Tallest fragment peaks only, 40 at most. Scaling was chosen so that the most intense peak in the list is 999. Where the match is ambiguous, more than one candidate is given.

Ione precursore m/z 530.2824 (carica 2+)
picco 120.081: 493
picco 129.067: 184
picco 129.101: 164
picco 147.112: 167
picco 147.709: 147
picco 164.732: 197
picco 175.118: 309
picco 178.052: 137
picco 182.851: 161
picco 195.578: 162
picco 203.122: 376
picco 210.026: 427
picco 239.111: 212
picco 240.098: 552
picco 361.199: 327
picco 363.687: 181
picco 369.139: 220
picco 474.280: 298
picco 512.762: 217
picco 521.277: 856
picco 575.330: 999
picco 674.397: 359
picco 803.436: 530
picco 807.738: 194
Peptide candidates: {"QQEVTLWR": "confident"}
Modifications: none
Elemental formula: C47H74N14O14
Precursor error: -0.6 ppm
Matched intensity: 59%
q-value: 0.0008
Measured neutral mass: 1058.550 Da
Fragment ions: y_1 175.12, y_2 361.20, y_3 474.28, y_4 575.33, y_5 674.40, y_6 803.44, b_2-H2O 239.11, b_2-NH3 240.10, b_3-NH3 369.14, p-H2O++ 521.28

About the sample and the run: Digested with trypsin. The mass spectrometer used was Q Exactive, with HCD as the fragmentation method.